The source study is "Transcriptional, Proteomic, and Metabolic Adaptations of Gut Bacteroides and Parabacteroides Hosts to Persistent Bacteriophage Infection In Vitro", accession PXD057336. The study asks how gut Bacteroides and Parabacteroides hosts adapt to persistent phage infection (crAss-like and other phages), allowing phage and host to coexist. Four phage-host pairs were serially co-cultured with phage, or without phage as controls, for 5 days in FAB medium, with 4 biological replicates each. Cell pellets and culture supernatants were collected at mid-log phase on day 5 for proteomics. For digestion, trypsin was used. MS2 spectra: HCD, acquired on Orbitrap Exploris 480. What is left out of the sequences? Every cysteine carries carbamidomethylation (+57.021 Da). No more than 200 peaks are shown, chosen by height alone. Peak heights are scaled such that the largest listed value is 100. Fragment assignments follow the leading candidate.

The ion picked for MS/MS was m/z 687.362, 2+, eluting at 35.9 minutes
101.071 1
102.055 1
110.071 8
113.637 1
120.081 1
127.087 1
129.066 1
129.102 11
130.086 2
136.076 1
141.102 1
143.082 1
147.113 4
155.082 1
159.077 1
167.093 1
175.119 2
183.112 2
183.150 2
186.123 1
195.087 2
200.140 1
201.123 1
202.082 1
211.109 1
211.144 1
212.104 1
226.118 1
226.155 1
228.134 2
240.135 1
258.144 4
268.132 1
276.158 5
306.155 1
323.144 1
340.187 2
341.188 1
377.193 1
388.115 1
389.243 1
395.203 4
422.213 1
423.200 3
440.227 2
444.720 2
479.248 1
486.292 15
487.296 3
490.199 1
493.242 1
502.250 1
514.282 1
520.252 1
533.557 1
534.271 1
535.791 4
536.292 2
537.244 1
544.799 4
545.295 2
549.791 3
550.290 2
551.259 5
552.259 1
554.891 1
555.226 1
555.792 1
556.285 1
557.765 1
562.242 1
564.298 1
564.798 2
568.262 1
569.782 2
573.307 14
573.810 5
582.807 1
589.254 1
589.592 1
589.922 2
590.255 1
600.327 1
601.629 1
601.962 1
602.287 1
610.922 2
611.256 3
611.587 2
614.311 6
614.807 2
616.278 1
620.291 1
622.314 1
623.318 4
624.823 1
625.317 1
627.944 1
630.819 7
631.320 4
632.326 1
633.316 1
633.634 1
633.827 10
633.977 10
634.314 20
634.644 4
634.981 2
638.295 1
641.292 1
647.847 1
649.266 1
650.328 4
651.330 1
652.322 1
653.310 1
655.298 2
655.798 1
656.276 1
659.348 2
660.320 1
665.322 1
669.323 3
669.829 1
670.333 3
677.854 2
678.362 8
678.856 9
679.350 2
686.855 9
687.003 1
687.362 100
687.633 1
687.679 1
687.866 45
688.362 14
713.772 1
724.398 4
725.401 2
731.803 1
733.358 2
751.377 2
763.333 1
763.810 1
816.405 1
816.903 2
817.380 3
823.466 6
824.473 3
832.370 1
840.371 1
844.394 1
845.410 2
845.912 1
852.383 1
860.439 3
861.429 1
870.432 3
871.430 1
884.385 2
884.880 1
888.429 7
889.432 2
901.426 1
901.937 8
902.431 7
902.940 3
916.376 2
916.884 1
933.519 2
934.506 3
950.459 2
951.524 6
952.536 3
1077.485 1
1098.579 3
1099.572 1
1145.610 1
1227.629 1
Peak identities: 687.362: precursor(2+), 687.866: precursor(2+)+i, 486.292: y4, 688.362: precursor(2+)+2i, 573.307: y10(2+), 129.102: y1-H2O, 678.856: precursor-NH3(2+), 110.071: imm H, 678.362: precursor-H2O(2+), 888.429: b8, 630.819: y11(2+), 823.466: y7, 614.311: b11(2+), 951.524: y8, 573.810: y10(2+)+i, 551.259: b5, 276.158: y2, 724.398: y6, 258.144: a3, 395.203: a4, 650.328: b6, 147.113: y1, 631.320: y11(2+)+i, 544.799: y9(2+), 535.791: y9-H2O(2+), 423.200: b4, 870.432: b8-H2O, 487.296: y4+i, 934.506: y8-NH3, 824.473: y7+i, 952.536: y8+i, 860.439: a8, 1098.579: b10, 549.791: b10(2+), 228.134: internal-QV, 751.377: b7, 733.358: b7-H2O, 550.290: b10(2+)+i, 564.798: y10-NH3(2+), 130.086: y1-NH3, 340.187: internal-PIE, 889.432: b8+i, 536.292: y9-H2O(2+)+i, 444.720: b8(2+), 195.087: internal-GH, 933.519: y8-H2O, 183.150: internal-PI-CO, 725.401: y6+i, 651.330: b6+i, 622.314: y11-NH3(2+), 1145.610: y10, 871.430: b8-H2O+i, 268.132: b3-H2O, 564.298: y10-H2O(2+), 389.243: y3, 211.109: b2-H2O, 1227.629: b11, 552.259: b5+i, 211.144: internal-PI, 200.140: internal-QV-CO, 102.055: imm E, 422.213: internal-GHQV, 493.242: b9(2+), 167.093: internal-GH-CO, 101.071: imm Q, 201.123: a2, 341.188: internal-PIE+i
What it could be:
  IDGHQVTHPIEK (confidence 99%)
Modifications: none | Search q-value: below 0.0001 | Measured neutral mass: 1372.709 Da